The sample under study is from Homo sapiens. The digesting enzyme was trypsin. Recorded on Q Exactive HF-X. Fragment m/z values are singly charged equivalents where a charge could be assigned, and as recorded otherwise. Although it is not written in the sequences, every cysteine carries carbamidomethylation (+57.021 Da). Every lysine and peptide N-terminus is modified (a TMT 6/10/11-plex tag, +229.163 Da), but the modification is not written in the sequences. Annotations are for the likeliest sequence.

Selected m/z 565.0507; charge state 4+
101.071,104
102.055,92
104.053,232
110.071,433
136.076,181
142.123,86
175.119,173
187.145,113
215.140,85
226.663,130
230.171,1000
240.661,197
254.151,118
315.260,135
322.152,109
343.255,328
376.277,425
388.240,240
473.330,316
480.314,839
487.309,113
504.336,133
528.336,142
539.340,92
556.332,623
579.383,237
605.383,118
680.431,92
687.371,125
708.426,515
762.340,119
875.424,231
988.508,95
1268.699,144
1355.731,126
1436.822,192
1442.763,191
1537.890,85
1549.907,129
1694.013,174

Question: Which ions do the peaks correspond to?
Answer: 101.071 = Q immonium; 104.053 = M immonium; 136.076 = Y immonium; 230.171 = cleaved tag; 376.277 = y1; 388.240 = b2; 473.330 = y2; 528.336 = a4; 556.332 = b4; 687.371 = b5; 1268.699 = y9; 1355.731 = y10; 1442.763 = y11

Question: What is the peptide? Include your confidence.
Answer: SAPAMQSSGSFNYARPK
How sure: 0.99

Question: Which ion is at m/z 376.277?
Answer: Assignment for m/z 376.277: y1, i.e. the last residue (K), charge 1+.